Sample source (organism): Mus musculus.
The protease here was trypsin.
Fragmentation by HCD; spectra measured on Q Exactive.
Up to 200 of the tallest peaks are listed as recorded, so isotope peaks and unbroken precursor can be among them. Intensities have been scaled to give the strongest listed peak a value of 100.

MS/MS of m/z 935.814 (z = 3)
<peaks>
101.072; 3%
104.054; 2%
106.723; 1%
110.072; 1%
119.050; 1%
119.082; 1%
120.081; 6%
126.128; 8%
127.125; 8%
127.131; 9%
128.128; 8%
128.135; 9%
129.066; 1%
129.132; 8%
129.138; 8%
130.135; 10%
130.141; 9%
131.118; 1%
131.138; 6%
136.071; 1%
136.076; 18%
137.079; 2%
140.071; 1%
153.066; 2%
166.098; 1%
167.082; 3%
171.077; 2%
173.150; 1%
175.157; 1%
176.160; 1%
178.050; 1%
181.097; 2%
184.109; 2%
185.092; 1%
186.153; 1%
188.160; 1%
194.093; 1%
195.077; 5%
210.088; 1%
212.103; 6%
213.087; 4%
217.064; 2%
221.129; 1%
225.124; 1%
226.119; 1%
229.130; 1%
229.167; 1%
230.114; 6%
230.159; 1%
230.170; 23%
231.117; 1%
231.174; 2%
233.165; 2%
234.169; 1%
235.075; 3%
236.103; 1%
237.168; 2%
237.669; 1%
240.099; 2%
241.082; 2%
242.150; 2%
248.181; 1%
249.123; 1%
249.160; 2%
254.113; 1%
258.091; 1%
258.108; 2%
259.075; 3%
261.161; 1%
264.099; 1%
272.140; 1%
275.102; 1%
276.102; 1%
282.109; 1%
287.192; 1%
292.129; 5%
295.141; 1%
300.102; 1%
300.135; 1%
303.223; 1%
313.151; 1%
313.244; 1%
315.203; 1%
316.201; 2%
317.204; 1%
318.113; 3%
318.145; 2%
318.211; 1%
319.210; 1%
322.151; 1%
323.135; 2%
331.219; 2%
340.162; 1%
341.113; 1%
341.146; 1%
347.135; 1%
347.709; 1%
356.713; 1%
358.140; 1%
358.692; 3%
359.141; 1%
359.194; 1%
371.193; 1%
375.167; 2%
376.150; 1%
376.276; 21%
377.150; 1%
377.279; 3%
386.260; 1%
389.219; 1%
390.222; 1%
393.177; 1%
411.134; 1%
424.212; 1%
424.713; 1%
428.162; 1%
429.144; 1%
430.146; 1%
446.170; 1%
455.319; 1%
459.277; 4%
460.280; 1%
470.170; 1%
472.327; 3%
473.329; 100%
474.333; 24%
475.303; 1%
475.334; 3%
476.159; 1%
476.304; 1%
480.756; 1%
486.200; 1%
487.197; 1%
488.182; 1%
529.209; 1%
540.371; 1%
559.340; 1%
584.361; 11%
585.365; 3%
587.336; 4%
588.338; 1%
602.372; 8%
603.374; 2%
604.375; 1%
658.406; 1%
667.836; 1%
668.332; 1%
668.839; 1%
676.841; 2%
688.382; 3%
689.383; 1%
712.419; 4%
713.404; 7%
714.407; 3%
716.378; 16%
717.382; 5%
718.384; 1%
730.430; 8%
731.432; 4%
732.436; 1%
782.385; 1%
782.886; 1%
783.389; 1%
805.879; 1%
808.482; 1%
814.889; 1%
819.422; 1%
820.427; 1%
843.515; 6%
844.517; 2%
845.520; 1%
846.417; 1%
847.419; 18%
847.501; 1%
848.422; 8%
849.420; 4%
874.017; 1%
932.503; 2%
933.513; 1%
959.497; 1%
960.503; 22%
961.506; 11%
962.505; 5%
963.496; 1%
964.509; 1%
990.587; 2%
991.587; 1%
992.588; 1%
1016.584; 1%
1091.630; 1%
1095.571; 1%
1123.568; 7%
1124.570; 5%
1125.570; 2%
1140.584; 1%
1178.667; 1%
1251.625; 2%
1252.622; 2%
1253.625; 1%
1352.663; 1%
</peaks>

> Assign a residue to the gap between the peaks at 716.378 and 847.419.
Peak-to-peak difference 131.041; matches methionine (M), residue mass 131.040.

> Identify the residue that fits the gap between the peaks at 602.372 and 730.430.
Peak-to-peak difference 128.058; matches glutamine (Q), residue mass 128.059.

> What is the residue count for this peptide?
19 residues.

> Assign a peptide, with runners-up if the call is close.
[+229.1629]-TQQEMLYQTQM[+15.9949]STFIQEPK[+229.1629], 99%

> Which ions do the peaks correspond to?
376.276 [y1], 473.329 [y2], 237.168 [y2(2+)], 602.372 [y3], 730.430 [y4], 843.515 [y5], 990.587 [y6], 1091.630 [y7], 1178.667 [y8], 331.219 [b1], 459.277 [b2], 587.336 [b3], 716.378 [b4], 847.419 [b5], 960.503 [b6], 1123.568 [b7], 1251.625 [b8], 1352.663 [b9], 455.319 [y2-H2O], 584.361 [y3-H2O], 712.419 [y4-H2O], 713.404 [y4-NH3], 356.713 [y4-H2O(2+)], 303.223 [a1], 559.340 [a3], 688.382 [a4], 819.422 [a5], 932.503 [a6], 1095.571 [a7], 212.103 [internal-QT-H2O], 217.064 [internal-M[+15.9949]S-H2O], 221.129 [internal-TF-CO], 230.114 [internal-QT], 233.165 [internal-FI-CO], 235.075 [internal-M[+15.9949]S], 240.099 [internal-QE-H2O], 242.150 [internal-IQ], 249.123 [internal-TF], 258.108 [internal-QE], 261.161 [internal-FI], 276.102 [internal-QM[+15.9949]], 292.129 [internal-YQ], 359.141 [internal-TQM[+15.9949]-H2O], 371.193 [internal-IQE], 375.167 [internal-YQT-H2O], 377.150 [internal-TQM[+15.9949]], 389.219 [internal-FIQ], 393.177 [internal-YQT], 101.072 [imm. Q], 104.054 [imm. M], 120.081 [imm. F], 136.076 [imm. Y], 230.170 [intact tag], 126.128 [tag reporter], 127.125 [tag reporter], 127.131 [tag reporter], 128.128 [tag reporter], 128.135 [tag reporter], 129.132 [tag reporter], 129.138 [tag reporter], 130.135 [tag reporter], 130.141 [tag reporter], 131.138 [tag reporter], 137.079 [imm. Y isotope], 231.117 [internal-QT isotope], 231.174 [intact tag isotope], 234.169 [internal-FI-CO isotope], 237.669 [y2(2+) isotope], 377.279 [y1 isotope], 460.280 [b2 isotope], 474.333 [y2 isotope], 475.334 [y2 2nd isotope], 585.365 [y3-H2O isotope], 588.338 [b3 isotope], 603.374 [y3 isotope], 604.375 [y3 2nd isotope], 689.383 [a4 isotope], 714.407 [y4-NH3 isotope], 717.382 [b4 isotope], 718.384 [b4 2nd isotope], 731.432 [y4 isotope], 732.436 [y4 2nd isotope], 820.427 [a5 isotope], 844.517 [y5 isotope], 845.520 [y5 2nd isotope], 848.422 [b5 isotope], 849.420 [b5 2nd isotope], 933.513 [a6 isotope], 961.506 [b6 isotope], 962.505 [b6 2nd isotope], 991.587 [y6 isotope], 992.588 [y6 2nd isotope], 1124.570 [b7 isotope], 1125.570 [b7 2nd isotope], 1252.622 [b8 isotope], 1253.625 [b8 2nd isotope]